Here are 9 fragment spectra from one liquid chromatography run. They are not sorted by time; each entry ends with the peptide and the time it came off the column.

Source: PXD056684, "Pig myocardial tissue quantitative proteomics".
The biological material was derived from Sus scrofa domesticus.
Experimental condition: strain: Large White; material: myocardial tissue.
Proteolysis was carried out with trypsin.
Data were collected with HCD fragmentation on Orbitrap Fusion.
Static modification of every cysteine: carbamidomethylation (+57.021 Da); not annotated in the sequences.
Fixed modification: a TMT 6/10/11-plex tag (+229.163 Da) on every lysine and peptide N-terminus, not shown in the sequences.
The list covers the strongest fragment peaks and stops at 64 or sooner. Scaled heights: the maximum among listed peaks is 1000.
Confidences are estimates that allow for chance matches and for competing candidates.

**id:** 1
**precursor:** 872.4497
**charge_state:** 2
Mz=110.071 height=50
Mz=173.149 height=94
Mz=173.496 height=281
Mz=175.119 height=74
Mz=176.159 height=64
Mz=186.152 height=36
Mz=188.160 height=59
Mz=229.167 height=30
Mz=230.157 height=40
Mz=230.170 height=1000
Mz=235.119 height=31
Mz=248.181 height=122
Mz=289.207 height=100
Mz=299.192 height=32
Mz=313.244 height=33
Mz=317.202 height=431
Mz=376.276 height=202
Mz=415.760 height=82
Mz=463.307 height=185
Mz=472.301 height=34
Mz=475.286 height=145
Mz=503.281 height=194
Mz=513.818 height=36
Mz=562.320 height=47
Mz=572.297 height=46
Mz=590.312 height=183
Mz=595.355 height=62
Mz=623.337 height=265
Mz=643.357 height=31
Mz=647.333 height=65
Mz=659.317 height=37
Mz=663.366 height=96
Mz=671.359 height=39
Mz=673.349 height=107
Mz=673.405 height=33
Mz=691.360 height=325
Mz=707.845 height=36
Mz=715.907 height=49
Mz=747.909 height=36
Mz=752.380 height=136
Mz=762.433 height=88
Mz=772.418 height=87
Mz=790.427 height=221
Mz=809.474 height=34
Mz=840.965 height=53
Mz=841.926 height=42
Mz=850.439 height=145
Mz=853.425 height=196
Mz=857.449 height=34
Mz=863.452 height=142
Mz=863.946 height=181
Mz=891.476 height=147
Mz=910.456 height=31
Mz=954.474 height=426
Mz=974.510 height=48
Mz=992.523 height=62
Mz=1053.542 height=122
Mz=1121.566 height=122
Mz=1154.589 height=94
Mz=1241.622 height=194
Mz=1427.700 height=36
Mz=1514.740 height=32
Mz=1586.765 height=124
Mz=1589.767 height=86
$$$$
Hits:
1) SWSTVTTECSK: 0.99
Matched peaks:
* 230.17 = cleaved tag
* 317.20 = b1
* 954.47 = y6
* 691.36 = b4
* 623.34 = y3
* 790.43 = b5
* 376.28 = y1
* 853.43 = y5
* 503.28 = b2
* 1241.62 = y9
* 463.31 = y2
* 590.31 = b3
* 863.95 = precursor-NH3(2+)
* 891.48 = b6
* 475.29 = a2
* 863.45 = precursor-H2O(2+)
* 752.38 = y4
* 1053.54 = y7
* 1121.57 = b8
* 673.35 = b4-H2O
* 289.21 = a1
* 663.37 = a4
* 1154.59 = y8
* 762.43 = a5
* 772.42 = b5-H2O
* 992.52 = b7
* 974.51 = b7-H2O
* 562.32 = a3
* 572.30 = b3-H2O
* 1427.70 = y10
Retention time: 67.9 min

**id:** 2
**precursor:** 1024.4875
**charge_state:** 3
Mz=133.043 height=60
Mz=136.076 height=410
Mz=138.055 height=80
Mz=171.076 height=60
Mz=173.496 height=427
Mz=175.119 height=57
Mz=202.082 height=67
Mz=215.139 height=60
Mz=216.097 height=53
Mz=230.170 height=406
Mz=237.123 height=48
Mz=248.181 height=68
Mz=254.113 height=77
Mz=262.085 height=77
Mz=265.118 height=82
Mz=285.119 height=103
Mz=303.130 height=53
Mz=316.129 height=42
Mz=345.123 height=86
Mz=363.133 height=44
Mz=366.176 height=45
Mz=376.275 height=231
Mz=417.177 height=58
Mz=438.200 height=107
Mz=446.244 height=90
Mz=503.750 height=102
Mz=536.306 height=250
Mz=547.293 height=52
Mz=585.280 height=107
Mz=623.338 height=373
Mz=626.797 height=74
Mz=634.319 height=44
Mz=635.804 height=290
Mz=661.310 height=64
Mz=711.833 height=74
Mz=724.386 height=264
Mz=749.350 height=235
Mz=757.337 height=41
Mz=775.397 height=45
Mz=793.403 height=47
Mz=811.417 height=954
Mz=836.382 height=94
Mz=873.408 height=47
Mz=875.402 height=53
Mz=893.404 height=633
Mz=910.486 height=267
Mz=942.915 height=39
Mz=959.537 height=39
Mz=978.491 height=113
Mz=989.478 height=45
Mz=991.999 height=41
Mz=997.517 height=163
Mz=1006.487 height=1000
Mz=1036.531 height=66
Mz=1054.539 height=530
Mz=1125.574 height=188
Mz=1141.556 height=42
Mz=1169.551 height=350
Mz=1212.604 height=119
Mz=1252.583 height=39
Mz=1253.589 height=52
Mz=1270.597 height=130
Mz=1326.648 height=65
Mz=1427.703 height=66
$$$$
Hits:
1) TDTSDSGLYTCTITNSAGSVSTSCK: 0.99
Matched peaks:
* 1006.49 = b8
* 811.42 = y5
* 893.40 = b7
* 1054.54 = y8
* 136.08 = immonium Y
* 230.17 = cleaved tag
* 623.34 = y3
* 1169.55 = b9
* 910.49 = y6
* 724.39 = y4
* 536.31 = y2
* 749.35 = b5
* 376.28 = y1
* 1125.57 = y9
* 997.52 = y7
* 1270.60 = b10
* 1212.60 = y10
* 978.49 = a8
* 285.12 = int TNS-H2O
* 836.38 = b6
* 446.24 = b2
* 345.12 = int TCT-H2O
* 265.12 = int YT
* 262.09 = int TC
* 202.08 = int NS
* 1427.70 = y12
* 1036.53 = y8-H2O
* 1326.65 = y11
* 133.04 = immonium C(cam)
* 215.14 = int TI
* 216.10 = int TN
* 303.13 = int TNS
* 1253.59 = b10-H2O isotope
* 547.29 = b3
* 237.12 = int YT-CO
* 793.40 = y5-H2O
* 634.32 = b4
* 363.13 = int TCT
* 1141.56 = a9
* 1252.58 = b10-H2O
Retention time: 109.4 min

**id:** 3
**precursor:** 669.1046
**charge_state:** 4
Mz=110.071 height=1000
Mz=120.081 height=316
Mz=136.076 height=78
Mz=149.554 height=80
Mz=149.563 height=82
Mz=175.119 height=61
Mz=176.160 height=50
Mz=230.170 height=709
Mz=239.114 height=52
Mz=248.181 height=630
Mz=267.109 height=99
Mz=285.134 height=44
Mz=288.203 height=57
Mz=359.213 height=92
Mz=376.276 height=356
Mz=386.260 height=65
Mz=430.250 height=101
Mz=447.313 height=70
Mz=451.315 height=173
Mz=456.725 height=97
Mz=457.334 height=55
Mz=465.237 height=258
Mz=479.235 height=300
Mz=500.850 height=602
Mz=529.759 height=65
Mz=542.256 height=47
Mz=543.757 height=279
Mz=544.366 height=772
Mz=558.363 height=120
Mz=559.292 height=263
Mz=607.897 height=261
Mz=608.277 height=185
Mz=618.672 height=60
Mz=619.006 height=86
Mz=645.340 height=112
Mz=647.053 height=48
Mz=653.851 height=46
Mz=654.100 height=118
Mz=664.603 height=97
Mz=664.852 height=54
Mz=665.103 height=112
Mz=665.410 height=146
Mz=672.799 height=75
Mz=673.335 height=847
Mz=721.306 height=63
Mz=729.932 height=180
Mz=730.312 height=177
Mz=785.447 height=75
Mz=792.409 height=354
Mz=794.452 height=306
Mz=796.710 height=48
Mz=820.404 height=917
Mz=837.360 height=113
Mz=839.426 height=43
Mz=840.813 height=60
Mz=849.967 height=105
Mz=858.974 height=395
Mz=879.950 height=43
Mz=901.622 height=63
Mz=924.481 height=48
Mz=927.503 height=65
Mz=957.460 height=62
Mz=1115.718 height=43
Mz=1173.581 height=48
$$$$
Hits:
1) EAENFHEEEDVDVKPAK: 0.99
Matched peaks:
* 110.07 = immonium H
* 820.40 = b5
* 673.34 = b4
* 544.37 = y3
* 230.17 = cleaved tag
* 500.85 = y5(2+)
* 858.97 = y11(2+)
* 376.28 = y1
* 792.41 = a5
* 120.08 = immonium F
* 794.45 = y10(2+)
* 479.24 = b6(2+)
* 543.76 = b7(2+)
* 559.29 = b3
* 607.90 = y7(2+)
* 608.28 = b8(2+)
* 729.93 = y9(2+)
* 730.31 = b10(2+)
* 451.32 = y4(2+)
* 665.41 = y8(2+)
* 558.36 = y6(2+)
* 837.36 = b12(2+)
* 645.34 = a4
* 665.10 = precursor-NH3(4+) isotope
* 849.97 = y11-H2O(2+)
* 430.25 = b2
* 267.11 = int HE
* 664.60 = precursor-H2O(4+)
* 359.21 = b1
* 619.01 = y12(3+) isotope
* 785.45 = y10-H2O(2+)
* 672.80 = b9(2+)
* 447.31 = y2
* 927.50 = y12(2+)
* 901.62 = y4
* 721.31 = b10-H2O(2+)
* 957.46 = b6
* 618.67 = y12(3+)
* 457.33 = int VK
* 664.85 = precursor-NH3(4+)
* 239.11 = int HE-CO
* 285.13 = int FH
* 1115.72 = y6
Retention time: 58.9 min

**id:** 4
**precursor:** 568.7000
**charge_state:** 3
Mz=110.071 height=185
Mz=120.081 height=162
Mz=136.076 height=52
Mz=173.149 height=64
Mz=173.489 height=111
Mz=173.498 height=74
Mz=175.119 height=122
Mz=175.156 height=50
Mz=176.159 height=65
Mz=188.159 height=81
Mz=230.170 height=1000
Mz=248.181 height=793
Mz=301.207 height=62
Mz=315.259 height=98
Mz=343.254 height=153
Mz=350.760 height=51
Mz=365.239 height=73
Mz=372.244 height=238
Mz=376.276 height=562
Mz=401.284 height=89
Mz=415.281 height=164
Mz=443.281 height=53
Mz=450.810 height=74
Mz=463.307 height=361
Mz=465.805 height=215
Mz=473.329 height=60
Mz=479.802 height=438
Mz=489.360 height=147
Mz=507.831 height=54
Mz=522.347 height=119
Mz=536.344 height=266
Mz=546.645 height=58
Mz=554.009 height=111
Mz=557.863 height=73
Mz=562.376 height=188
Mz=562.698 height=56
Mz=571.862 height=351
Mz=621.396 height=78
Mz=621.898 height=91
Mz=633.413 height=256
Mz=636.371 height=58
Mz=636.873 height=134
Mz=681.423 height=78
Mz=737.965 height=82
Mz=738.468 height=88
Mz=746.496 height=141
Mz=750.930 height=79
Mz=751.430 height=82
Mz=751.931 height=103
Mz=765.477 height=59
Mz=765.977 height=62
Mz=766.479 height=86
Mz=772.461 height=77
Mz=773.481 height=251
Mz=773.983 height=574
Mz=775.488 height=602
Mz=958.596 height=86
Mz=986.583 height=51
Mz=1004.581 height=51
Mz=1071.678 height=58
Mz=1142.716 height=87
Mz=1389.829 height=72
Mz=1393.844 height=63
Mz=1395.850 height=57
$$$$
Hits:
1) LKEELAVSK: 0.99
Matched peaks:
* 230.17 = cleaved tag
* 376.28 = y1
* 479.80 = b4(2+)
* 463.31 = y2
* 571.86 = b6(2+)
* 536.34 = b5(2+)
* 633.41 = y4
* 562.38 = y3
* 415.28 = b3(2+)
* 343.25 = b1
* 746.50 = y5
* 315.26 = a1
* 621.90 = b7(2+) isotope
* 1142.72 = b6
* 958.60 = b4
* 621.40 = b7(2+)
* 681.42 = y8(2+)
* 365.24 = y5-NH3(2+)
* 1071.68 = b5
* 562.70 = precursor-H2O(3+)
* 1004.58 = y7
* 350.76 = b2(2+)
Retention time: 79.4 min

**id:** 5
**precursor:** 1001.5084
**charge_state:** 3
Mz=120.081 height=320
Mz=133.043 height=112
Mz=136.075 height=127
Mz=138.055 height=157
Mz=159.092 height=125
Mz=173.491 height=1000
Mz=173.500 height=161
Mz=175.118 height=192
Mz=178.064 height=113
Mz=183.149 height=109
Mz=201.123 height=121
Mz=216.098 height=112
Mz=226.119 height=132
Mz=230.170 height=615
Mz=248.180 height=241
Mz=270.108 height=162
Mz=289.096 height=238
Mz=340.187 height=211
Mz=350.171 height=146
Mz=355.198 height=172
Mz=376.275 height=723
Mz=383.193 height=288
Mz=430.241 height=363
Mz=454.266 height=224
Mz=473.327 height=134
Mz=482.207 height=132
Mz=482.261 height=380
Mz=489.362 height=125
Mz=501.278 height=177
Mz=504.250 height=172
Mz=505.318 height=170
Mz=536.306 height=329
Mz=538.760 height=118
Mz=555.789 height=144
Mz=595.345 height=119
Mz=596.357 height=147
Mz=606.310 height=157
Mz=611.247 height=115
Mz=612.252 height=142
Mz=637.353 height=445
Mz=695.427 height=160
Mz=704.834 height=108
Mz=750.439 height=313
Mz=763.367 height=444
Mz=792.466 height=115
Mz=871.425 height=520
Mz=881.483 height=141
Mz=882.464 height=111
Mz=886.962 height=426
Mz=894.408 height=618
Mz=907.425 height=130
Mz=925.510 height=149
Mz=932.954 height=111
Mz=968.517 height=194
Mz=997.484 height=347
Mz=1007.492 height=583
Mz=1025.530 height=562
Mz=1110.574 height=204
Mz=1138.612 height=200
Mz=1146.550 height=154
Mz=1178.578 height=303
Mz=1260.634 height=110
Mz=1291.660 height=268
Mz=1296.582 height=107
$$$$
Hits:
1) TSTEDMLCQLQTNLLGSMLTCK: 0.99
Matched peaks:
* 376.28 = y1
* 894.41 = b6
* 230.17 = cleaved tag
* 1007.49 = b7
* 1025.53 = y7
* 637.35 = y3
* 763.37 = b5
* 536.31 = y2
* 750.44 = y4
* 1138.61 = y8
* 968.52 = y6
* 881.48 = y5
* 133.04 = immonium C(cam)
Retention time: 305.1 min

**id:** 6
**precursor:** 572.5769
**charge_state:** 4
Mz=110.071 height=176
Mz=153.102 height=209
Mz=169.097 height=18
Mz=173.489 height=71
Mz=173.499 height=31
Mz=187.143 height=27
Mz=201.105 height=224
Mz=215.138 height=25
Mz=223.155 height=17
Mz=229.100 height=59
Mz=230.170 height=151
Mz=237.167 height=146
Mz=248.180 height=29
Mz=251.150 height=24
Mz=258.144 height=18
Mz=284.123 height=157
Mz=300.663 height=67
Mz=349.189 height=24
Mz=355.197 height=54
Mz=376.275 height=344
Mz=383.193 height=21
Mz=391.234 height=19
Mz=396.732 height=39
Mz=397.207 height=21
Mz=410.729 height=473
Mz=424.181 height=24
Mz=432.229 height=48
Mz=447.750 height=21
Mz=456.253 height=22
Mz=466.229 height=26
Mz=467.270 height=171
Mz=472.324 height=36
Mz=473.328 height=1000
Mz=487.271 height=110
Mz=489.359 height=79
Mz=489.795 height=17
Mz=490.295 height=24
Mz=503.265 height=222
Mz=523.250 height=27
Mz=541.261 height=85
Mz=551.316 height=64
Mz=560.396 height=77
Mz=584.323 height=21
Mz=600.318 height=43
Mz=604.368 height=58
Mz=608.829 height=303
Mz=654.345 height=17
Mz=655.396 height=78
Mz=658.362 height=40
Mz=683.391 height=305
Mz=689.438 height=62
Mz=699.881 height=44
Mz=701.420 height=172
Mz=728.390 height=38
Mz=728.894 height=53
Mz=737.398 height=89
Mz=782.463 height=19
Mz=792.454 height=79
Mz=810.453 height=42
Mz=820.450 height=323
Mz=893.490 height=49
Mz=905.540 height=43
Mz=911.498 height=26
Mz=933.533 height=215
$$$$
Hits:
1) AGEPVHIPADVTGLPMPK: 0.99
Matched peaks:
* 473.33 = y2
* 410.73 = b6(2+)
* 376.28 = y1
* 820.45 = b6
* 683.39 = b5
* 608.83 = b10(2+)
* 201.11 = int PM-CO
* 933.53 = b7
* 110.07 = immonium H
* 701.42 = y4
* 467.27 = b7(2+)
* 284.12 = int GEP
* 230.17 = cleaved tag
* 237.17 = y2(2+)
* 487.27 = b3
* 737.40 = b13(2+)
* 541.26 = int PADVTG
* 792.45 = a6
* 655.40 = a5
* 551.32 = b9(2+)
* 229.10 = int PM
* 604.37 = y3
* 728.89 = b13-H2O(2+) isotope
* 699.88 = b12-H2O(2+)
* 905.54 = a7
* 658.36 = b11(2+)
* 728.39 = b13-H2O(2+)
* 251.15 = int HI
* 383.19 = int GEPV
* 397.21 = int IPAD
* 584.32 = b4
* 169.10 = int PA
* 258.14 = int VTG
* 223.16 = int HI-CO
Retention time: 144.1 min

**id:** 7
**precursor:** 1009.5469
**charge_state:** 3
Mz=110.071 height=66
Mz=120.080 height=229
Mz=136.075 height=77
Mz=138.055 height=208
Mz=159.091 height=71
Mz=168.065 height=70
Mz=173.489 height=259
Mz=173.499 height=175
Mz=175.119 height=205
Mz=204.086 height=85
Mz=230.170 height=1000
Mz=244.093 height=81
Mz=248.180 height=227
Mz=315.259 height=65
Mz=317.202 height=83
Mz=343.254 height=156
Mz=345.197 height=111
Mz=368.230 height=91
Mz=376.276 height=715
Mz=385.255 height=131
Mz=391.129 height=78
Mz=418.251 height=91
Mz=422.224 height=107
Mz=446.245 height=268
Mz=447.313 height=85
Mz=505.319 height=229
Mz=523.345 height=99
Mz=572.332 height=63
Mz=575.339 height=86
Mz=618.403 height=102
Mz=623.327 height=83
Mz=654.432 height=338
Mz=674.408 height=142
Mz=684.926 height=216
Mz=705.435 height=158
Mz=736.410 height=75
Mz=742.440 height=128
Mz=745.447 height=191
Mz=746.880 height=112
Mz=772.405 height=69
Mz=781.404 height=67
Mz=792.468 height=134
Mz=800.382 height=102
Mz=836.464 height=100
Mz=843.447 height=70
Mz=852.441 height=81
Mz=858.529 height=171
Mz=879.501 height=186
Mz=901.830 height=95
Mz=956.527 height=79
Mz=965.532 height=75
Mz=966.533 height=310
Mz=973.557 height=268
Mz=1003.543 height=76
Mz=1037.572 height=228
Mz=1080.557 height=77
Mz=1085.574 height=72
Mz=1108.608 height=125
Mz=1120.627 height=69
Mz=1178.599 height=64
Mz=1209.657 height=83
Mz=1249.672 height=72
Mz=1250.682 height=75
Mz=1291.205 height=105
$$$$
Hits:
1) SEPTQALELTEDDIKEDGIVPLR: 0.99
Matched peaks:
* 230.17 = cleaved tag
* 654.43 = y6
* 446.25 = b2
* 684.93 = y10(2+)
* 175.12 = y1
* 385.26 = y3
* 742.44 = y11(2+)
* 1291.21 = y21(2+)
* 368.23 = y3-NH3
* 418.25 = a2
* 317.20 = b1
* 956.53 = b7
* 1003.54 = precursor-H2O(3+)
* 1085.57 = b8
* 843.45 = b6
* 772.41 = b5
* 1178.60 = b17-NH3(2+)
Retention time: 192.3 min

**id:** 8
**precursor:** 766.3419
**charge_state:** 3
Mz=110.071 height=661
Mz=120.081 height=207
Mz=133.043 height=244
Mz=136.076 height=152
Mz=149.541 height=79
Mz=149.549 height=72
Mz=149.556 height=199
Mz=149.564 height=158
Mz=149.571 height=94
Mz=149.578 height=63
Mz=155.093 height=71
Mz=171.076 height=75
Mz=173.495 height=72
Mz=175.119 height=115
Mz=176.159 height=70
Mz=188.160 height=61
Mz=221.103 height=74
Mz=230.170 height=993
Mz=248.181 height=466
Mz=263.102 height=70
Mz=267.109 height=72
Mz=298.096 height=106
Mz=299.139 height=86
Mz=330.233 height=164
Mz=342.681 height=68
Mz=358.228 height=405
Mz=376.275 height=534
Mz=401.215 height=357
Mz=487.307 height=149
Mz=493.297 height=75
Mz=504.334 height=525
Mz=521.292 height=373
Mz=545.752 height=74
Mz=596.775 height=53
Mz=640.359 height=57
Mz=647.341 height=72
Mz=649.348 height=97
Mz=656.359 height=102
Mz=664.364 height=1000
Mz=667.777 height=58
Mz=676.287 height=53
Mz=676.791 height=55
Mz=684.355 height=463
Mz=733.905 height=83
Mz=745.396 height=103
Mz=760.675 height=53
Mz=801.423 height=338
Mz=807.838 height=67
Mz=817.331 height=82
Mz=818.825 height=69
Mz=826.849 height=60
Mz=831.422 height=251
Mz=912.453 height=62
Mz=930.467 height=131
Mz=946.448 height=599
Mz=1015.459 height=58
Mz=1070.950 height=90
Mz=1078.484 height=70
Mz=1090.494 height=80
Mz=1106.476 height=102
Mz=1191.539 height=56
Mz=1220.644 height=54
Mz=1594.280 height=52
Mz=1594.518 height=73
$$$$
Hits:
1) QYYFDCTCEHCQK: 0.99
Matched peaks:
* 664.36 = y3
* 230.17 = cleaved tag
* 110.07 = immonium H
* 946.45 = b5
* 376.28 = y1
* 504.33 = y2
* 684.36 = b3
* 358.23 = b1
* 521.29 = b2
* 401.22 = y4(2+)
* 801.42 = y4
* 831.42 = b4
* 133.04 = immonium C(cam)
* 120.08 = immonium F
* 330.23 = a1
* 136.08 = immonium Y
* 487.31 = y2-NH3
* 930.47 = y5
* 298.10 = int HC
* 1106.48 = b6
* 656.36 = a3
* 817.33 = b10(2+)
* 1090.49 = y6
* 493.30 = a2
* 545.75 = y6(2+)
* 267.11 = int EH
* 647.34 = y3-NH3
* 263.10 = int FD
* 1078.48 = a6
* 912.45 = y5-H2O
* 667.78 = y8-NH3(2+)
* 1191.54 = y7
* 676.79 = y8(2+) isotope
* 760.68 = precursor-NH3(3+)
* 676.29 = y8(2+)
Retention time: 52.6 min

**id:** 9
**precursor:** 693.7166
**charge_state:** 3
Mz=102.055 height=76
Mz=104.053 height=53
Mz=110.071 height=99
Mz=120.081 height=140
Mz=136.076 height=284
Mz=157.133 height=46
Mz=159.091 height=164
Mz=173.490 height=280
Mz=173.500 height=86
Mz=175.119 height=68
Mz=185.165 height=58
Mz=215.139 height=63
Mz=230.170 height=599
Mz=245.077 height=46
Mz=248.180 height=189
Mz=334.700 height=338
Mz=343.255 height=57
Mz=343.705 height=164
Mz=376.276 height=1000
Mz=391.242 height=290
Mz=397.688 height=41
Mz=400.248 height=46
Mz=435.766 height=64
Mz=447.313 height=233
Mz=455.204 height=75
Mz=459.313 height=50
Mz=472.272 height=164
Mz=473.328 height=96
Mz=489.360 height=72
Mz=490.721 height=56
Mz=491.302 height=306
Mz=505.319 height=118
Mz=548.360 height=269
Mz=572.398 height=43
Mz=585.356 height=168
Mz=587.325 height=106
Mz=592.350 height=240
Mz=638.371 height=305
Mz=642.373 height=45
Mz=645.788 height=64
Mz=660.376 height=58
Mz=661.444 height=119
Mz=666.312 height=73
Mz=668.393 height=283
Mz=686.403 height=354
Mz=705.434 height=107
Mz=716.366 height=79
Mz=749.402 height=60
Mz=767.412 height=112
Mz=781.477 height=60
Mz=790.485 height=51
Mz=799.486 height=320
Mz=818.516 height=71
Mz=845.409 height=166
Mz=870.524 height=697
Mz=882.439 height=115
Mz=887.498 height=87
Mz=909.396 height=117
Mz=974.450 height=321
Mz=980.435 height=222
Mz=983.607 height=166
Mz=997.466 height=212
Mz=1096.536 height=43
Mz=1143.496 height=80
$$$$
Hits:
1) NQITLALVDDEFDK: 0.99
Matched peaks:
* 376.28 = y1
* 870.52 = b6
* 230.17 = cleaved tag
* 686.40 = b4
* 799.49 = b5
* 491.30 = y2
* 638.37 = y3
* 668.39 = b4-H2O
* 980.44 = y6-NH3
* 997.47 = y6
* 585.36 = b3
* 983.61 = b7
* 472.27 = b2
* 120.08 = immonium F
* 882.44 = y5
* 767.41 = y4
* 102.06 = immonium E
* 215.14 = int IT
* 781.48 = b5-H2O
* 749.40 = y4-H2O
* 490.72 = y6-NH3(2+)
* 245.08 = int DE
* 1096.54 = y7
Apparently also in the isolation window: LEDEEEMNAELTAK (3+, m/z 694.02): y2 447.31, y3 548.36, b3 587.33, y4 661.44, b4 716.37, y5 790.49, b5 845.41, b6 974.45
Retention time: 195.8 min